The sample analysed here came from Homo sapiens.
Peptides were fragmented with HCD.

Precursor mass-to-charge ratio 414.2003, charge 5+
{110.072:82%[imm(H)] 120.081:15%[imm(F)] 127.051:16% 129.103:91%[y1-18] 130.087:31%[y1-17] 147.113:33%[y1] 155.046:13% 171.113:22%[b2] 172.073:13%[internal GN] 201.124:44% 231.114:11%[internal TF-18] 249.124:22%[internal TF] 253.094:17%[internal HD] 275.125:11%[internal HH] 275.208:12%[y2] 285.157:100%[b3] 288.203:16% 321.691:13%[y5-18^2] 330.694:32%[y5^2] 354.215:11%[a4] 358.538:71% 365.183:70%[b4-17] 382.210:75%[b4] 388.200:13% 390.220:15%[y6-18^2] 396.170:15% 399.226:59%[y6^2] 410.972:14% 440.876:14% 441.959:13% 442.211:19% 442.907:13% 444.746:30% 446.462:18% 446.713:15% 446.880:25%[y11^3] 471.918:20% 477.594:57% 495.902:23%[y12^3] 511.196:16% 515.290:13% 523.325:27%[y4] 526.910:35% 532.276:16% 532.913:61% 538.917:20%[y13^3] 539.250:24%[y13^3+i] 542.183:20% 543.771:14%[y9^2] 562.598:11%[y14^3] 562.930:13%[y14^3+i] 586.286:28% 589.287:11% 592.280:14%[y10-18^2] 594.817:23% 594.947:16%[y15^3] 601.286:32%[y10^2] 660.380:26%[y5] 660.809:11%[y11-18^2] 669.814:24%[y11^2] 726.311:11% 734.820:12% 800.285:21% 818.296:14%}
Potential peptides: {"LGNPAEFHDSSDHHTFKK": 0.99}
Modified residues: none
Error: +2.2 ppm
Matched intensity: 60%
Cleavages seen: 13 of 17
Protein: Reticulocalbin-1 (RCN1, Q15293)
Observed mass: 2065.965 Da
Residues the ladder does not order: L1-G2, S10-D12, T15-F16